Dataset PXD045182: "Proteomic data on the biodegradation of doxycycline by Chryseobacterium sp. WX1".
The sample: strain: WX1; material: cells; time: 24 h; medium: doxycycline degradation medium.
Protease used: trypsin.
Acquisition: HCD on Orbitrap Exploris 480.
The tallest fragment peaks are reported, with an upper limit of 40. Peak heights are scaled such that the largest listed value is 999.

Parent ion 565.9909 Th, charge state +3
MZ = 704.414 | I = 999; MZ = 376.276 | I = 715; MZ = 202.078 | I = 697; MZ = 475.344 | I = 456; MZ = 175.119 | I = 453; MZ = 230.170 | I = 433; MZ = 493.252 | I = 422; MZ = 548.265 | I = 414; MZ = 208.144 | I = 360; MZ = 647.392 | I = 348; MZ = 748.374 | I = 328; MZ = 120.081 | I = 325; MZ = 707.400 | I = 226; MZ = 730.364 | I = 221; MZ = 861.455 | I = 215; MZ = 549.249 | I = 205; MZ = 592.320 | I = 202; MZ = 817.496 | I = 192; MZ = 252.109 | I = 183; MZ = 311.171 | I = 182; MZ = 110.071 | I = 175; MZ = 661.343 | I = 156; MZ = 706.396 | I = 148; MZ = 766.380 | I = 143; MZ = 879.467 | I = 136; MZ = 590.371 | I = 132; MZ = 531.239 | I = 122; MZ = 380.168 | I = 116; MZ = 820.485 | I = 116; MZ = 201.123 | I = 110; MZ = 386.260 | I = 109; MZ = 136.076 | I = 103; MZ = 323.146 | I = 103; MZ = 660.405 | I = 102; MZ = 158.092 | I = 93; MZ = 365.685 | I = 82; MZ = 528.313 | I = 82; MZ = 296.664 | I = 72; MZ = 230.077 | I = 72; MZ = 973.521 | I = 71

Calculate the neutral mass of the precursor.
1694.951 Da, calculated as (m/z − 1.00728) × 3.

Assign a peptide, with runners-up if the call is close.
NHAGIVSSLIGGDVK(tmt) (99%)

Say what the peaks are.
mz,ion
110.071,Imm-H
201.123,int SL
230.077,int GGD
230.170,intact tag
252.109,b2
296.664,b6²⁺
323.146,b3
376.276,y1
380.168,b4
475.344,y2
493.252,b5
590.371,y3
592.320,b6
647.392,y4
661.343,b7-H2O
704.414,y5
748.374,b8-H2O
766.380,b8
817.496,y6
861.455,b9-H2O
879.467,b9

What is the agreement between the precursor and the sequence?
The calculated value is m/z 565.9912, and the resulting error is -0.6 ppm.

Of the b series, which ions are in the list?
b2, b3, b4, b5, b6, b8 and b9.

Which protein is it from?
F0F1 ATP synthase subunit epsilon (EU348_11315, A0A411DN04, Chryseobacterium indologenes), residues 34 to 48.